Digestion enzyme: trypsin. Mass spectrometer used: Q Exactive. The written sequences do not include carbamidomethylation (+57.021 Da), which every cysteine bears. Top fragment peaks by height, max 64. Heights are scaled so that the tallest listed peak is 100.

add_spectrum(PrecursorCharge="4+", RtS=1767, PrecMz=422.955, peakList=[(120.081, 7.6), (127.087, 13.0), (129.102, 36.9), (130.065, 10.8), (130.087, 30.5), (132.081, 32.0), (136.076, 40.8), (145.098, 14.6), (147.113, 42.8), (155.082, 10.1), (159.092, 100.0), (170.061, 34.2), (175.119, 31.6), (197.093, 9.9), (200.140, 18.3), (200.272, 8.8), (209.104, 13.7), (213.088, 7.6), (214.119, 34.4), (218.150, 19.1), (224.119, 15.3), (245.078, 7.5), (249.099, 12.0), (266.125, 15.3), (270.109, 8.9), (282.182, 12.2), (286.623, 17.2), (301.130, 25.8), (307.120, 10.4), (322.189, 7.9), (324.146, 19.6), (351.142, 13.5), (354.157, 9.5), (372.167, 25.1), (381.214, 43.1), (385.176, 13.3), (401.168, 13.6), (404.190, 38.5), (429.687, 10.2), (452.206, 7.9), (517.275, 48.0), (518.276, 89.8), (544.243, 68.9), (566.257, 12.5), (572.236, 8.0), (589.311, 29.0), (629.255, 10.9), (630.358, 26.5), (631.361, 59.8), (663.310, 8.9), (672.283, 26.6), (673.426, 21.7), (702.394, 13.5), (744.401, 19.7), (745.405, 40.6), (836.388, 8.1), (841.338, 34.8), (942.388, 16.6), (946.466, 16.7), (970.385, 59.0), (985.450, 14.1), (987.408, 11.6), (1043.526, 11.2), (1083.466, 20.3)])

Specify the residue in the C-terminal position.
Lysine, written K.

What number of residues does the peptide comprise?
The peptide is 14 residues long.

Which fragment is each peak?
147.113 = y1+, 218.150 = y2+, 381.214 = y3+, 518.276 = y4+, 589.311 = y5+, 702.394 = y6+, 946.466 = y8+, 1043.526 = y9+, 324.146 = b2+, 452.206 = b3+, 197.093 = b4+++, 429.687 = b7++, 987.408 = b8+, 129.102 = y1-H2O+, 130.087 = y1-NH3+, 200.140 = y2-H2O+, 572.236 = b4-NH3+, 286.623 = b4-NH3++, 629.255 = b5-NH3+, 841.338 = b7-NH3+, 970.385 = b8-NH3+, 1083.466 = b9-NH3+, 127.087 = int GP-CO, 155.082 = int GP, 209.104 = int AH, 213.088 = int PD, 245.078 = int DE, 266.125 = int HQ, 270.109 = int GPD, 301.130 = int HY, 322.189 = int LAH, 372.167 = int AHY, 663.310 = int PDELAH, 136.076 = Imm-Y, 159.092 = Imm-W

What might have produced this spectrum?
WHQHGPDELAHYAK (0.99)
Likely co-fragmented peptide: VNIINDR (2+, m/z 422.24): 175.119 = y1+, 214.119 = b2+, 404.190 = y3+, 517.275 = y4+, 630.358 = y5+, 744.401 = y6+